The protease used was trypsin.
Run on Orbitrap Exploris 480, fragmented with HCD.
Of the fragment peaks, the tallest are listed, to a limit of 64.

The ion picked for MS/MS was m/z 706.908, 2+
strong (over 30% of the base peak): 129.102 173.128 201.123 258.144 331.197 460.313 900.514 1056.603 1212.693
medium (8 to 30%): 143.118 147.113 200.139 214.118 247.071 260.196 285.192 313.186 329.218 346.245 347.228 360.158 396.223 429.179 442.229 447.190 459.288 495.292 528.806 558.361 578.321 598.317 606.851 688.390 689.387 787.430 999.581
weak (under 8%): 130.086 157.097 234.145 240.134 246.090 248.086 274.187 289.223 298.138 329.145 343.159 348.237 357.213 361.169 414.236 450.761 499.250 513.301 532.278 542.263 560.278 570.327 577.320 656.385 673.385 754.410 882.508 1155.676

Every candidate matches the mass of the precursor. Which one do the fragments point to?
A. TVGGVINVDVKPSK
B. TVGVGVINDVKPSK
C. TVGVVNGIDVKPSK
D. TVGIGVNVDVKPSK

Which one? B, TVGVGVINDVKPSK.

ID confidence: firm, 99%
Annotation: 173.13 a2, 1056.60 y10, 258.14 b3, 1212.69 y12, 201.12 b2, 129.10 y1-H2O, 900.51 y8, 331.20 y3, 787.43 y7, 147.11 y1, 329.22 a4, 606.85 y12²⁺, 459.29 y4, 313.19 y3-H2O, 558.36 y5, 999.58 y9, 396.22 b5-H2O, 528.81 y10²⁺, 442.23 int(VIND), 214.12 int(GVG), 495.29 b6-H2O, 343.16 int(IND), 157.10 int(VG), 414.24 b5, 329.15 int(NDV), 673.39 y6, 357.21 b4, 234.15 y2, 1155.68 y11, 130.09 y1-NH3, 882.51 y8-H2O, 513.30 b6, 240.13 b3-H2O, 656.39 y13²⁺, 450.76 y8²⁺